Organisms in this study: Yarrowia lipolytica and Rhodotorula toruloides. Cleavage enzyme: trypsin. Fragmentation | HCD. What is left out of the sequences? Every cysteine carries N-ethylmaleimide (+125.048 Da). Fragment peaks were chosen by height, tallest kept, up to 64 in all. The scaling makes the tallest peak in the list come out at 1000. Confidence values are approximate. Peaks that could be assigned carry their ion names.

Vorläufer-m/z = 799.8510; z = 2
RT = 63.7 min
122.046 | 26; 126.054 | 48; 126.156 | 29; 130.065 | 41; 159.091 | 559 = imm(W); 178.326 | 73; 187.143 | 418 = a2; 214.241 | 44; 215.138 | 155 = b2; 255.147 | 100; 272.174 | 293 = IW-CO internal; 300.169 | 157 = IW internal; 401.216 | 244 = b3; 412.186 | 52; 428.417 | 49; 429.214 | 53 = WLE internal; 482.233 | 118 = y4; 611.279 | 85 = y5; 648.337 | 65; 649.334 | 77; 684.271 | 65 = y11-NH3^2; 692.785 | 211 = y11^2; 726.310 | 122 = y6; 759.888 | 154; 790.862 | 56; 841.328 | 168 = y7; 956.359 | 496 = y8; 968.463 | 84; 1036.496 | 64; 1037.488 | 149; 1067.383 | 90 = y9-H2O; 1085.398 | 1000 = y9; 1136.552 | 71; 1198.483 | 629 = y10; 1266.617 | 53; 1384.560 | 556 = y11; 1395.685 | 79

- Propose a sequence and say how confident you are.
  TIWLEDDDESYGR
ID confidence: confident